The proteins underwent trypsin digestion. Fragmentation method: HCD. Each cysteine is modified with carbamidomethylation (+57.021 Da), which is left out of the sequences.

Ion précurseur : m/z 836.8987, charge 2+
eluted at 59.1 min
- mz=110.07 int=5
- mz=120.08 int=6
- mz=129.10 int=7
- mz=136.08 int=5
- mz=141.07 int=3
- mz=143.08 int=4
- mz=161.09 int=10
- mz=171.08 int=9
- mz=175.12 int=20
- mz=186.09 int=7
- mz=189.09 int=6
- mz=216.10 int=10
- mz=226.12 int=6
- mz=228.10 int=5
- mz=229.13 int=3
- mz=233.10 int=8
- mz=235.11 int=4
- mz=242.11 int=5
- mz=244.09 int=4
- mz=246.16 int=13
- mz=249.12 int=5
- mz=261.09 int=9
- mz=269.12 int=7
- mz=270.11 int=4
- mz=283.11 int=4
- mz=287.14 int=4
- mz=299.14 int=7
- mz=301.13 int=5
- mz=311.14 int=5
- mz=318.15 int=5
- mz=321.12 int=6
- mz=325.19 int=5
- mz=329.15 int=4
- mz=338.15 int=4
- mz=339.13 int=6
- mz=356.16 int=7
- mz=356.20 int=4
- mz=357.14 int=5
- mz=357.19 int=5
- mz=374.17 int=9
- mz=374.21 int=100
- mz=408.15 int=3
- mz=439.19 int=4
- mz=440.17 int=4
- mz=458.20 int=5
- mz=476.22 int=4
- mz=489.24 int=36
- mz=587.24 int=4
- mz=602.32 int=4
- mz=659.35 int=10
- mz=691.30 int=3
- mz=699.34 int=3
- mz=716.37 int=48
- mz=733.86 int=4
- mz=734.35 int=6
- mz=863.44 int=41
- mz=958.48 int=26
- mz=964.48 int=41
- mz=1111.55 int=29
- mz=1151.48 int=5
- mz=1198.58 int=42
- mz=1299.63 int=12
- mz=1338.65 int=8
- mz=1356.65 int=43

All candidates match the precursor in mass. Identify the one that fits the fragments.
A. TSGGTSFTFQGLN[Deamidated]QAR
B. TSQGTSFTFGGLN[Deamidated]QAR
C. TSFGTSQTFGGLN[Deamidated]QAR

TSQGTSFTFGGLN[Deamidated]QAR, option B. Per candidate, the matched b and y ions number 7 for A, 15 for B and 10 for C.

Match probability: 99%
Explained peaks:
immonium F 120.08
a2 161.09
b2-H2O 171.08
y1 175.12
int. QG 186.09
b2 189.09
int. SQ 216.10
y2-NH3 229.13
int. SF 235.11
int. N[Deamidated]Q 244.09
y2 246.16
int. FT 249.12
int. QGT-H2O 269.12
int. QGT 287.14
b3-H2O 299.14
b4-H2O 356.16
y3-H2O 356.20
b4-NH3 357.14
y3-NH3 357.19
b4 374.17
y3 374.21
y4 489.24
y5 602.32
y6 659.35
b7-H2O 691.30
y7-NH3 699.34
y7 716.37
y14-H2O 2+ 733.86
y14-H2O 2+ M+1 734.35
y8 863.44
y9 964.48
y10 1111.55
y11 1198.58
y12 1299.63
y13-H2O 1338.65
y13 1356.65